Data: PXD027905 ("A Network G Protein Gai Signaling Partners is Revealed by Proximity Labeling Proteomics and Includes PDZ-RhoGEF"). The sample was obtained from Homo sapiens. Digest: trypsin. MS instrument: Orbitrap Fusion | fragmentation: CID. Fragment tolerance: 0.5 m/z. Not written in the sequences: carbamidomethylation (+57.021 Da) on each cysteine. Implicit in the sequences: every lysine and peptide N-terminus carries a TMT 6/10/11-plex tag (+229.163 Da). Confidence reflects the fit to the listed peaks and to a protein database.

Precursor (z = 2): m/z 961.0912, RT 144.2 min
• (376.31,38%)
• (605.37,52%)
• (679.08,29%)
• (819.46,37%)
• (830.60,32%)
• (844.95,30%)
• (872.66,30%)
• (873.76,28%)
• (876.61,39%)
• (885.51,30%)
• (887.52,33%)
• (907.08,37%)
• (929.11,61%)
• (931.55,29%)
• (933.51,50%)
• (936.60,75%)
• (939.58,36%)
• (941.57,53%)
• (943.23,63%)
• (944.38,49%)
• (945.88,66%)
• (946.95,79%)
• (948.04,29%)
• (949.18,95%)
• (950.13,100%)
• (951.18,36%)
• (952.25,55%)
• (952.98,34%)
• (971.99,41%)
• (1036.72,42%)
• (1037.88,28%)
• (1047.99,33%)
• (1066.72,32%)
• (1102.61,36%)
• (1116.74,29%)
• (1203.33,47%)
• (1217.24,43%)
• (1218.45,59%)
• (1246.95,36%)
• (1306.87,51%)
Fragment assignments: 376.31 = y1+ +K | 605.37 = y3+ +TQ | 819.46 = y5+ +TI | 876.61 = b5+ | 1102.61 = b7+ +LI | 952.25 = parent-H2O++
Match: LYLQELITITQK
Match confidence: fairly high, 90%
Close rivals: none
Mods: only the fixed ones | Theoretical neutral mass: 1920.1701 Da | Matched intensity: 14% | Cleavages seen: 4 of 11 | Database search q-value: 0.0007 | Protein: Proteasome adapter and scaffold protein ECM29 (ECPAS, Q5VYK3) | Location: 1523-1534 | Protein's organism: Homo sapiens | Observed mass: 1920.168 Da